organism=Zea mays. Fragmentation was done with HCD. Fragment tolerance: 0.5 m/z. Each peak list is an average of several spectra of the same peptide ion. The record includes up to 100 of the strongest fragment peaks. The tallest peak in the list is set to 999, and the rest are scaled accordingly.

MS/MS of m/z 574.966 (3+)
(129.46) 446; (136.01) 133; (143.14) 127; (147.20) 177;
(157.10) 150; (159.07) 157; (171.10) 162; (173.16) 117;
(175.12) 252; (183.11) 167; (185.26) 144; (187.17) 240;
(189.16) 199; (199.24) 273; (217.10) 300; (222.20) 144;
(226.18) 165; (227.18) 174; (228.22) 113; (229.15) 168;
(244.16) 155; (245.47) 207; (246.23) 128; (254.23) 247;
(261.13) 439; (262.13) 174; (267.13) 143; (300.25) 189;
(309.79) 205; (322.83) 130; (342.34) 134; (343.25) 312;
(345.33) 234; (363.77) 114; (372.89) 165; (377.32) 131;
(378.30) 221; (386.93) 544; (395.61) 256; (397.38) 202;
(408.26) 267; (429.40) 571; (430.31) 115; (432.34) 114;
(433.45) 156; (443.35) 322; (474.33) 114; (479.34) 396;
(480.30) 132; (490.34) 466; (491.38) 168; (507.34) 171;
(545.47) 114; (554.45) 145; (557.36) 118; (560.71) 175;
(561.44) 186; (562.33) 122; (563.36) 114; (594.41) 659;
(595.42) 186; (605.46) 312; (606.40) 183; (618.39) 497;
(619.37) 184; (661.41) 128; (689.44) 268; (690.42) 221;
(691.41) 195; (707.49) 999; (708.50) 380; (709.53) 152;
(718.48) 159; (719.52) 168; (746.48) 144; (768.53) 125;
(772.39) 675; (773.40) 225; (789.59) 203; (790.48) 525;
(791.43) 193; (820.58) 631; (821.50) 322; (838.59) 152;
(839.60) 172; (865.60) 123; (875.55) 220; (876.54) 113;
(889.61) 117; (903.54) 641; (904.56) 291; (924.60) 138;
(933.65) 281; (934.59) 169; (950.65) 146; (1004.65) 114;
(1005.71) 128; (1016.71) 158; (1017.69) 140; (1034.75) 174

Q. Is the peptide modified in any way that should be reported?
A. Yes (oxidation on M4).

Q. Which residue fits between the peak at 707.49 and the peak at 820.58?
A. Observed difference: 113.09. Matching residue: leucine or isoleucine (L/I). Residue mass: 113.08.

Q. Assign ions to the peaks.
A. 147.20 [y1 +K], 261.13 [y2 +N], 408.26 [y3 +F], 479.34 [y4 +A], 594.41 [y5 +D], 707.49 [y6 +L], 820.58 [y7 +L], 933.65 [y8 +L], 1034.75 [y9 +T], 343.25 [b3 +RAD], 490.34 [b4 +M[+15.9949]], 618.39 [b5 +Q], 309.79 [b5^2+], 689.44 [b6 +A], 790.48 [b7 +T], 903.54 [b8 +L], 386.93 [b7-18^2+], 443.35 [b8-18^2+], 1016.71 [b9 or y9-18], 480.30 [y4 13C], 491.38 [b4 13C], 595.42 [y5 13C], 619.37 [b5 13C], 708.50 [y6 13C], 791.43 [b7 13C], 821.50 [y7 13C], 904.56 [b8 13C], 934.59 [y8 13C]

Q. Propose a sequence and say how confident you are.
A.
- RADM[+15.9949]QATLLLDAFNK 99%

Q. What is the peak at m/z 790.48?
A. Peak at m/z 790.48, assigned b7: the first 7 residues (RADMQAT), charge 1+.